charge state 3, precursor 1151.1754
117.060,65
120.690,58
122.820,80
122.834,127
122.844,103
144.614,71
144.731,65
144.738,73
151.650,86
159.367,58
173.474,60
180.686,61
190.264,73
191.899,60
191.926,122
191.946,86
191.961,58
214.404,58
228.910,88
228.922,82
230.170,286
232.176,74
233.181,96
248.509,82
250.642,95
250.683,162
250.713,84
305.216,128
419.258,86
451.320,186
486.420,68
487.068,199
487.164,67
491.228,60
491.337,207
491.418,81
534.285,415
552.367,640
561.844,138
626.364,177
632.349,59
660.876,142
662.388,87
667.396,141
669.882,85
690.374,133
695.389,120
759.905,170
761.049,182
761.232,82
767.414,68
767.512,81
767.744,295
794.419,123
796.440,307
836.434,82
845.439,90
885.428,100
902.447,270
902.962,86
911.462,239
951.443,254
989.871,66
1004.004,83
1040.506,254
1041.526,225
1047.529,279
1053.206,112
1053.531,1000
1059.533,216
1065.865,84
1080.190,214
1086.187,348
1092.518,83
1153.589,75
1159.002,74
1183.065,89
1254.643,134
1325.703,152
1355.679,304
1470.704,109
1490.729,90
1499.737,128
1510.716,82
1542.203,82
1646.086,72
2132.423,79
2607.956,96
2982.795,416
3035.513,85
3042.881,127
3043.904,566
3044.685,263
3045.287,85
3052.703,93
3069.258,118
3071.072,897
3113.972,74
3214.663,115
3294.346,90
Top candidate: [TMTpro]-NDGVK[TMTpro]ES[Phospho]S[Phospho]ES[Phospho]TNTTIEDEDTK[TMTpro] (40%) or [TMTpro]-NDGVK[TMTpro]ES[Phospho]SES[Phospho]T[Phospho]NTTIEDEDTK[TMTpro] (20%) or [TMTpro]-NDGVK[TMTpro]ES[Phospho]S[Phospho]EST[Phospho]NTTIEDEDTK[TMTpro] (20%) or [TMTpro]-NDGVK[TMTpro]ESS[Phospho]ES[Phospho]T[Phospho]NTTIEDEDTK[TMTpro] (10%) or something unlisted (10%)
Protein match: Calcium/calmodulin-dependent protein kinase type II subunit alpha (Camk2a, P11798) | Position in protein: 324-344 | Measured neutral mass: 3450.504 Da
Peak annotations, assuming the first: 305.216 -> intact tag | 419.258 -> b1 | 451.320 -> y1 | 534.285 -> b2 | 552.367 -> y2 | 561.844 -> b5^2 | 626.364 -> b6^2 | 660.876 -> b7-98^2 | 667.396 -> y3 | 690.374 -> b4 | 796.440 -> y4 | 911.462 -> y5 | 1040.506 -> y6 | 1153.589 -> y7 | 1254.643 -> y8 | 1355.679 -> y9

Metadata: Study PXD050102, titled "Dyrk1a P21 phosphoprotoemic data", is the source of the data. Taxonomy: Mus musculus. Experimental condition: material: whole brain; time: postnatal day 21; extract: phosphopeptide immunoaffinity enrichment. Digestion protease: trypsin. The instrument was Orbitrap Fusion, and the fragmentation method was HCD.